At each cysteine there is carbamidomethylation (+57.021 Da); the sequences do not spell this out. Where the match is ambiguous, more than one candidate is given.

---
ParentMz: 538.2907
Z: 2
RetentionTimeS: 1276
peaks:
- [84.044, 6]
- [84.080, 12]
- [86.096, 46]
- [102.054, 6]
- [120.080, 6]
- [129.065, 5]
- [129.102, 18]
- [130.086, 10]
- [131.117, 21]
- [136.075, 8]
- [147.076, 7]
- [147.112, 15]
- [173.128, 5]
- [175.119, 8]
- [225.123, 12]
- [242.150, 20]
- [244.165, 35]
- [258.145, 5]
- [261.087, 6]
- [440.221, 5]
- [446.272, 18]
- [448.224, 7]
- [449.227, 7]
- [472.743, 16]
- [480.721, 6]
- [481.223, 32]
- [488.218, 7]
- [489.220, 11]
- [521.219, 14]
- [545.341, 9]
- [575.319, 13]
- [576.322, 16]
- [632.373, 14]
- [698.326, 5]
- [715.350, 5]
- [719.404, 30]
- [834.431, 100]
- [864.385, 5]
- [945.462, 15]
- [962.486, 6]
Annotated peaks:
imm. Q-NH3: 84.044
imm. L/I: 86.096
y1: 175.119
b2-NH3: 225.123
b2: 242.150
y4: 446.272
y9-H2O^2: 472.743
y5: 545.341
y6: 632.373
y7: 719.404
y8: 834.431
y9-NH3: 945.462
y9: 962.486
Matches:
  LQDSSVTVAR, 99%
Mods: none | Calculated mass: 1074.5669 Da | Share of listed intensity explained: 51% | Bond coverage: 7 of 9 | Species: Pisum sativum | Neutral mass: 1074.567 Da | Order taken from the database: T7-A9

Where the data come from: The sample is from Lathyrus oleraceus. The sample: material: chloroplast membrane fraction; extract: sucrose gradient membrane fraction, in-gel tryptic digest. Enzyme used for proteolysis: trypsin. Spectra from Orbitrap Eclipse.